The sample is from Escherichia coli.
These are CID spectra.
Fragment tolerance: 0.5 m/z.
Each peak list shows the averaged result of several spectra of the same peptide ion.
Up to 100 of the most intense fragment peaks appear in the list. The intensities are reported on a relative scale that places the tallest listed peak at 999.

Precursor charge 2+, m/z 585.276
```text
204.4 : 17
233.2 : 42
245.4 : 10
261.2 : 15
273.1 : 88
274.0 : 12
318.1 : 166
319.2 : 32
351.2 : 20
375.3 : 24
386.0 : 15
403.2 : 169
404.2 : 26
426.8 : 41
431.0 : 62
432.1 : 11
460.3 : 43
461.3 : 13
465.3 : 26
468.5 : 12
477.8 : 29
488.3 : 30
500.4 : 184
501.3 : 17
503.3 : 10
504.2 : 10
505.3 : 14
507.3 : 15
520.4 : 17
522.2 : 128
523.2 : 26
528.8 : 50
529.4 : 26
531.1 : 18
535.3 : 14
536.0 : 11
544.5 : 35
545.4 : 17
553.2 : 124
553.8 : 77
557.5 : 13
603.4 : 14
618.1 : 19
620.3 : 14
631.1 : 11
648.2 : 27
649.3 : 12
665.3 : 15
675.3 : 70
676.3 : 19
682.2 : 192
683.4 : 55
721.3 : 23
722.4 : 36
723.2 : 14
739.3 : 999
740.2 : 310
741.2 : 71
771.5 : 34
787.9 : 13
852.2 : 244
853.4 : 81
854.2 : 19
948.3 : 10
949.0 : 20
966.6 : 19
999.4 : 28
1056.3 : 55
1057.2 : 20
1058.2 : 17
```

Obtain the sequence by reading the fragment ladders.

The precursor sits at m/z 585.276 with charge 2+, so the neutral mass is 1168.537 Da.

Series: y; read from: C-terminus; start: water plus a proton (19.018):
y? 465.3: +446.3 = a gap (residues unknown)
y? 522.2: +56.9 = G
y? 682.2: +160.0 = possibly C + G
y? 739.3: +57.1 = G
y? 852.2: +112.9 = L/I
y? 999.4: +147.2 = F
y? 1056.3: +56.9 = G
From the end of the y ladder to the whole peptide (MH+): 113.2 = L/I

b ladder, read from the N-terminal end, beginning with a proton (1.007):
b? 318.1: +317.1 = possibly M + W
b? 431.0: +112.9 = L/I
b? 488.3: +57.3 = G
b? 648.2: +159.9 = possibly C + G

So far the sequence reads LGFLG(159.9 Da)G(446.3 Da), with masses in place of the unread parts. Each L may be isoleucine.

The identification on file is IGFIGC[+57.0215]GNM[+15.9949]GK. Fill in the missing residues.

159.9 Da is C[+57.0215], whose residues add up to 160.031.
446.3 Da is NM[+15.9949]GK, whose residues add up to 446.195.
Its calculated mass is 1168.537 Da, and the precursor gives 1168.537.

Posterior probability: 99%
Fragment assignments:
y7 739.3
y7 13C 740.2
y8 852.2
y6 682.2
y9 2+ 500.4
a4 403.2
b3 318.1
y5 522.2
b4 431.0
y10 1056.3
y10 2+ 528.8
a5 460.3
y8 2+ 426.8
b5 488.3
y9 999.4
b6 648.2
y4 465.3
y5 13C 523.2
y7-H2O 721.3
y10 13C 1057.2
b6 13C 649.3
b4 13C 432.1